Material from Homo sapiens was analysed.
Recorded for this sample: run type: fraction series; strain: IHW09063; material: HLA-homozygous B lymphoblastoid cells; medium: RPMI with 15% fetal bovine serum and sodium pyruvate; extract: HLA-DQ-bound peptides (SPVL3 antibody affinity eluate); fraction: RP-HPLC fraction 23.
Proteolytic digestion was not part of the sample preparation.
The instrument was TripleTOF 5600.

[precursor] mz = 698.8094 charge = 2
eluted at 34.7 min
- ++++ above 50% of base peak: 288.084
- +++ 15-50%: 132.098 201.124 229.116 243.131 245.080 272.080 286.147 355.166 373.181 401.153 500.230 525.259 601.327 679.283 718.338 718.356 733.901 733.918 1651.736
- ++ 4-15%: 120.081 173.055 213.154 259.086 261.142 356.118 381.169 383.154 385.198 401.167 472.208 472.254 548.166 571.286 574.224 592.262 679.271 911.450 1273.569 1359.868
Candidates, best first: {"DGDLVAFSSDEEL": "99%"}
Precursor error: +0.1 ppm; Bonds covered: 9 of 12; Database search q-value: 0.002; Protein match: Sequestosome-1 (SQSTM1, Q13501); Organism: Homo sapiens; Stretches of unproven order: D1-G2, S9-E11
Fragment assignments: 288.084 b3, 718.338 b7, 229.116 int. DL, 201.124 int. DL-CO, 245.080 int. DE, 500.230 b5, 243.131 y2-H2O, 132.098 y1, 679.283 y6, 173.055 b2, 383.154 b4-H2O, 592.262 y5, 120.081 Imm-F, 261.142 y2, 574.224 y5-H2O, 571.286 b6, 401.167 b4